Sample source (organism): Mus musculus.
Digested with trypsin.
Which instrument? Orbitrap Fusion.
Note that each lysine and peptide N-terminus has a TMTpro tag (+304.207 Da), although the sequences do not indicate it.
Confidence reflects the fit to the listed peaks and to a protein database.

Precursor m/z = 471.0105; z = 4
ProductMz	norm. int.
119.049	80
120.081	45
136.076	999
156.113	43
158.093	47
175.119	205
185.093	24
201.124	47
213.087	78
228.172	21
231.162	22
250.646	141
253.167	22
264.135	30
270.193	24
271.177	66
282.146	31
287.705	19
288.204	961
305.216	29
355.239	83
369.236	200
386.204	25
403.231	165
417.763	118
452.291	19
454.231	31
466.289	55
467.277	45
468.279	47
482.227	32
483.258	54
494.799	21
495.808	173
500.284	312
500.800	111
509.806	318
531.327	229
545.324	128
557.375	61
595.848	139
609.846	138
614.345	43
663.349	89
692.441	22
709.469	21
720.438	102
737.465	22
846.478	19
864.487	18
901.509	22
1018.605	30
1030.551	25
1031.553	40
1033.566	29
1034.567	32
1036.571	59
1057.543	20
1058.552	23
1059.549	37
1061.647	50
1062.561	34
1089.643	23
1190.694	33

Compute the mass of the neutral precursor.
1880.013 Da, i.e. (m/z − 1.00728) × 4.

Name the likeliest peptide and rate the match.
{"RLYPPSAEYPDLR": 0.99}

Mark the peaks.
136.076 (imm. Y), 158.093 (y(1)-17), 175.119 (y(1)), 185.093 (int PS), 213.087 (int PD), 231.162 (b(1)(2+)), 250.646 (y(4)(2+)), 264.135 (int PPS-18), 270.193 (y(2)-18), 271.177 (y(2)-17), 282.146 (int PPS), 287.705 (b(2)(2+)), 288.204 (y(2)), 305.216 (tag ion), 369.236 (b(3)(2+)), 386.204 (y(3)-17), 403.231 (y(3)), 417.763 (b(4)(2+)), 466.289 (b(5)(2+)), 482.227 (int PPSAE), 483.258 (y(4)-17), 500.284 (y(4)), 500.800 (b(6)-18(2+)), 509.806 (b(6)(2+)), 545.324 (b(7)(2+)), 557.375 (b(2)-17), 609.846 (b(8)(2+)), 663.349 (y(5)), 709.469 (a(3)), 720.438 (b(3)-17), 737.465 (b(3)), 1018.605 (b(6)), 1061.647 (a(7)), 1089.643 (b(7))

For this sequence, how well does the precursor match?
The theoretical m/z is 471.0102, which gives an error of +0.6 ppm.

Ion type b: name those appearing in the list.
b1, b2, b3, b4, b5, b6, b7 and b8.